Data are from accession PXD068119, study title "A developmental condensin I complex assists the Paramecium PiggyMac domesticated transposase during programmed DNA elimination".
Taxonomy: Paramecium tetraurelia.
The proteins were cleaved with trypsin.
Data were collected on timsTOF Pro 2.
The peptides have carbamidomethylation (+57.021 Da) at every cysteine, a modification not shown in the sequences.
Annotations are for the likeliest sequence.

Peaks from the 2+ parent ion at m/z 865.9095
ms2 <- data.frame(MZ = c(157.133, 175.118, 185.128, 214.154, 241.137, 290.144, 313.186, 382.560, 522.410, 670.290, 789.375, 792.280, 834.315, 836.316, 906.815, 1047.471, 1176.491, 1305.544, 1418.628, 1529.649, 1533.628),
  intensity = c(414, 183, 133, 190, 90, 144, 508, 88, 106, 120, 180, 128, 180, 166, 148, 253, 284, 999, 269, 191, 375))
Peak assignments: 175.118: y1 +R; 290.144: y2 +D; 789.375: y6; 1047.471: y8 +EE; 1176.491: y9 +E; 1305.544: y10 +E; 1418.628: y11 +I; 185.128: b2 +AI; 313.186: b3 +Q; 1529.649: y12-NH3; 157.133: a2
Call: AIQIEEEEEEQLDR
Probability correct: 0.99
Elemental formula: C71H115N19O31; Theoretical neutral mass: 1729.8006 Da; Mass error: +2.2 ppm; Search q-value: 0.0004; From protein: TFIIS central domain-containing protein (GSPATT00008249001, A0CLN3); Position in protein: 246-259; Species: Paramecium tetraurelia